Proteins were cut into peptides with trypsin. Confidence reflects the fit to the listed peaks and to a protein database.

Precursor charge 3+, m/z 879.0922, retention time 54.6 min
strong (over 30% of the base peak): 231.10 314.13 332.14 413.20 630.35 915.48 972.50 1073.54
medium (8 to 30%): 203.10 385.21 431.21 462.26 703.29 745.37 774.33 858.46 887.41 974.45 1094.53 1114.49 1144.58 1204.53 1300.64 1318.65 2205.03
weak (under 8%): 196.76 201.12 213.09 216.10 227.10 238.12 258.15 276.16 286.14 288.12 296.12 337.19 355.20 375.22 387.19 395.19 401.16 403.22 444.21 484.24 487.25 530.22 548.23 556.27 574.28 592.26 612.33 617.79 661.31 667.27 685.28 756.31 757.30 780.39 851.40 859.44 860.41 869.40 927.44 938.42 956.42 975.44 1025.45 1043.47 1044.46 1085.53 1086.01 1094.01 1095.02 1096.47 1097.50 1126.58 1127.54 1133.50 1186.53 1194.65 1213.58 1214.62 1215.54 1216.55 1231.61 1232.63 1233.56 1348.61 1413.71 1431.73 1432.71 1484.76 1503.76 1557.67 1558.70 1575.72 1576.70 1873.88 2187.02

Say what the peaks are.
276.16 is y2 +EK | 375.22 is y3 +V | 462.26 is y4 +S | 630.35 is y6 +PA | 745.37 is y7 +D | 858.46 is y8 +L | 915.48 is y9 +G | 972.50 is y10 +G | 1073.54 is y11 +T | 1144.58 is y12 +A | 1231.61 is y13 +S | 1318.65 is y14 +S | 1431.73 is y15 +L | 859.44 is y18++ +SQA | 231.10 is b2 +TE | 332.14 is b3 +T | 431.21 is b4 +V | 1133.50 is b11 | 1204.53 is b12 +A | 258.15 is y2-H2O | 1126.58 is y12-H2O | 1300.64 is y14-H2O | 1413.71 is y15-H2O | 1484.76 is y16-H2O | 2187.02 is y23-H2O | 1094.01 is y23-H2O++ | 213.09 is b2-H2O | 314.13 is b3-H2O | 413.20 is b4-H2O | 1186.53 is b12-H2O | 1873.88 is b20-NH3 | 203.10 is a2 | 403.22 is a4 | 201.12 is int. TV | 216.10 is int. SQ | 227.10 is int. PE | 286.14 is int. GLD | 355.20 is int. PASV | 387.19 is int. ASVE | 484.24 is int. PASVE

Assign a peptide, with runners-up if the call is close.
TETVPESSSSQALSSATGGLDPASVEK
Est. probability: 0.99
Not ruled out: none close